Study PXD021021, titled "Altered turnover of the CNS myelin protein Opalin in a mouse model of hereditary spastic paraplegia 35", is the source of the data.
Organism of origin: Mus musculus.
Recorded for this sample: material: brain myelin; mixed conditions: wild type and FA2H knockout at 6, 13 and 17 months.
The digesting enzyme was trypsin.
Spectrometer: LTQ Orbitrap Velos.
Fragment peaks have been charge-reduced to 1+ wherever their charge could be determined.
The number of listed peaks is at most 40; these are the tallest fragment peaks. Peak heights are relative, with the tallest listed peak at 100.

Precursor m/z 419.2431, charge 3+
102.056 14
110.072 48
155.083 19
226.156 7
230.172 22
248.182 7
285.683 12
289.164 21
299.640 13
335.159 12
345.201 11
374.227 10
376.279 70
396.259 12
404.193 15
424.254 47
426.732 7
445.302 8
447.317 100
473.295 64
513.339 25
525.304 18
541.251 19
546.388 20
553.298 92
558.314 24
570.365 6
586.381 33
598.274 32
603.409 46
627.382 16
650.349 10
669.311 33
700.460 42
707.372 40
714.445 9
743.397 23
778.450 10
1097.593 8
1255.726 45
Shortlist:
* (tmt)-N(deam)VNAGGHK(tmt) | 0.90
* (tmt)-NVN(deam)AGGHK(tmt) | 0.10
Localization is not certain.
Molecular formula: C48[13C]8H92N14[15N]2O16; Monoisotopic mass: 1254.7086 Da; Explained intensity: 28%; Bonds covered: 6 of 7; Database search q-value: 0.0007; Source protein: Non-selective voltage-gated ion channel VDAC1 (Vdac1, Q60932); Position in protein: 280-287
Fragment ions (first sequence): y1 (376.279), y2 (513.339), y3 (570.365), y3++ (285.683), y4 (627.382), b1 (345.201), b3 (558.314), b6 (743.397), prec (1255.726), immonium H (110.072), cleaved tag (230.172)